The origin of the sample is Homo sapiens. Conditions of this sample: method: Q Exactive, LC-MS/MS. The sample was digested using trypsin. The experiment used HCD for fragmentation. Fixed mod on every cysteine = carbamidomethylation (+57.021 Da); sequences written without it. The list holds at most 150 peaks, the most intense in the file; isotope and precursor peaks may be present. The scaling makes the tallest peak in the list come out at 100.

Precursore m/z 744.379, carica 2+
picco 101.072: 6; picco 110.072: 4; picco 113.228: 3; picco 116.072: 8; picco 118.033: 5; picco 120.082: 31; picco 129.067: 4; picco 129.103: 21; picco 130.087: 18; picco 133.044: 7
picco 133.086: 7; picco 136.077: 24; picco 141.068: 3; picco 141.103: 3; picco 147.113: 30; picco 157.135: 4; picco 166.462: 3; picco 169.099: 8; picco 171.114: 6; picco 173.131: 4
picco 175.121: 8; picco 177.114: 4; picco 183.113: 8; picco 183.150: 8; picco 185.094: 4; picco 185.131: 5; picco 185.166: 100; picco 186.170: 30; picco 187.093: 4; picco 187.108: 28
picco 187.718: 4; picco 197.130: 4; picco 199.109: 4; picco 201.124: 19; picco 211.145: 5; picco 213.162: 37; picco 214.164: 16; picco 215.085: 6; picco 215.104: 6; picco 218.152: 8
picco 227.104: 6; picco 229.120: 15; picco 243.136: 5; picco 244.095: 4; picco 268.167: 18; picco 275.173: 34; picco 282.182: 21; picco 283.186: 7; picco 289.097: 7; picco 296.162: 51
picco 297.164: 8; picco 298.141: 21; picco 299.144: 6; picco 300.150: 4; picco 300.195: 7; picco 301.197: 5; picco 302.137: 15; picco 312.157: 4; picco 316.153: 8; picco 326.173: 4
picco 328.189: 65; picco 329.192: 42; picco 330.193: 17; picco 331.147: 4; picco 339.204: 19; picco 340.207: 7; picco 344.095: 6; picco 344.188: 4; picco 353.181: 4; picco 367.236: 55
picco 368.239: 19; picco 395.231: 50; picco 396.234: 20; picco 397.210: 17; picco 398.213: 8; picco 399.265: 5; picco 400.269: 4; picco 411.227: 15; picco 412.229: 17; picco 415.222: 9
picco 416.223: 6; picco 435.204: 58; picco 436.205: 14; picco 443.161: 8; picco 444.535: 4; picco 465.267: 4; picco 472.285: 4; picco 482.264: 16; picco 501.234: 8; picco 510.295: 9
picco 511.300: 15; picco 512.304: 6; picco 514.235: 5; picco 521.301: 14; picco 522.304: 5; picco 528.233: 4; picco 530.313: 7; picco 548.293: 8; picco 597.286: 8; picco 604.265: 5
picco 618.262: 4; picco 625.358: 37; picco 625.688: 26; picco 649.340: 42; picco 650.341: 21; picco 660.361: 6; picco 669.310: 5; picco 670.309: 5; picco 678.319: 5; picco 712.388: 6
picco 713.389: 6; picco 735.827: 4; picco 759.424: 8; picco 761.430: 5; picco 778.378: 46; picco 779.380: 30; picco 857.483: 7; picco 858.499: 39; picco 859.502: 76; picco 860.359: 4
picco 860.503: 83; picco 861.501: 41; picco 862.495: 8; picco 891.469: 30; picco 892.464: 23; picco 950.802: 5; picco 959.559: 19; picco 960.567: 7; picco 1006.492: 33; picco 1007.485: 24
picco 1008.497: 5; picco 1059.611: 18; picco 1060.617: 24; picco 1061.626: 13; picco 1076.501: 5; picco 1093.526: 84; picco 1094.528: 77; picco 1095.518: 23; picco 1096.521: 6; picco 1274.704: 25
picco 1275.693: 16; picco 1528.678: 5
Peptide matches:
* [Gln->pyro-Glu]-QALVSDLETICGAK - near certain, 99%
Mods: cyclisation to pyroglutamate on the N-terminus; Monoisotopic mass: 1486.7337 Da; Explained intensity: 41%; Bond coverage: 11 of 13; Observed mass: 1486.743 Da
Labelled peaks: y1 147.11, y2 218.15, y3 275.17, y4 435.20, y5 548.29, y6 649.34, y7 778.38, y8 891.47, y9 1006.49, y10 1093.53, b3 296.16, b4 395.23, b5 482.26, b6 597.29, y1-H2O 129.10, y1-NH3 130.09, y2-NH3 201.12, y10-NH3 1076.50, a3 268.17, a4 367.24, internal LVS-H2O 282.18, internal CGA 289.10, internal SDL-H2O 298.14, internal LVS 300.20, internal VSD 302.14, internal SDL 316.15, internal ICG 331.15, internal LVSD 415.22, immonium Q 101.07, immonium C(cam) 133.04, internal LVS-H2O 13C 283.19, b3 13C 297.16, internal SDL-H2O 13C 299.14, a4 13C 368.24, b4 13C 396.23, y4 13C 436.21, y6 13C 650.34, y7 13C 779.38, y10 13C 1094.53